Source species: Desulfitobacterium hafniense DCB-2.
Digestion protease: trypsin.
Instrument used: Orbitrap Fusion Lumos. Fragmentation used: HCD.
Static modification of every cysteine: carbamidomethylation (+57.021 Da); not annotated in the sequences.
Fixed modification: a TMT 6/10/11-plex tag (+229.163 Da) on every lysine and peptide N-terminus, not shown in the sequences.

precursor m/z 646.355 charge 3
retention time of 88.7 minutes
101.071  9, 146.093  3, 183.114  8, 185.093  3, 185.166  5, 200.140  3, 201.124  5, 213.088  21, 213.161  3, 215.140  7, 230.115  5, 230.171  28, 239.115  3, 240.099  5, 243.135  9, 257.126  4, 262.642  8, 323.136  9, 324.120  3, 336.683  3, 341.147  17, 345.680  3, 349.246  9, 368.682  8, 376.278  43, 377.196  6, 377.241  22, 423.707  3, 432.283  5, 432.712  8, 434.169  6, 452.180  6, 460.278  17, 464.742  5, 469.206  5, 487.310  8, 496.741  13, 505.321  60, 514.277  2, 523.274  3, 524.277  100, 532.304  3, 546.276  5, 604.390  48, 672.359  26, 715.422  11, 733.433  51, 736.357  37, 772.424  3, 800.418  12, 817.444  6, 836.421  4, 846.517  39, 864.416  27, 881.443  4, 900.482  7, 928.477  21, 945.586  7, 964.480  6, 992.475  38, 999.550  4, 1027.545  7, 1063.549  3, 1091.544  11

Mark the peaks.
376.278 is y1 | 505.321 is y2 | 604.390 is y3 | 733.433 is y4 | 846.517 is y5 | 945.586 is y6 | 377.241 is b1 | 524.277 is b2 | 736.357 is b4 | 864.416 is b5 | 992.475 is b6 | 1091.544 is b7 | 487.310 is y2-H2O | 715.422 is y4-H2O | 460.278 is b2-CH4SO | 672.359 is b4-CH4SO | 800.418 is b5-CH4SO | 928.477 is b6-CH4SO | 1027.545 is b7-CH4SO | 349.246 is a1 | 836.421 is a5 | 964.480 is a6 | 1063.549 is a7 | 185.093 is int(PD-CO) | 185.166 is int(VI-CO) | 213.088 is int(PD) | 213.161 is int(VI) | 215.140 is int(IE-CO) | 243.135 is int(IE) | 257.126 is int(QQ) | 341.147 is int(PDQ) | 469.206 is int(PDQQ) | 101.071 is immonium Q | 230.171 is cleaved tag

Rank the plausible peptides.
FM[+15.9949]PDQQVIEVEK
ID confidence: very high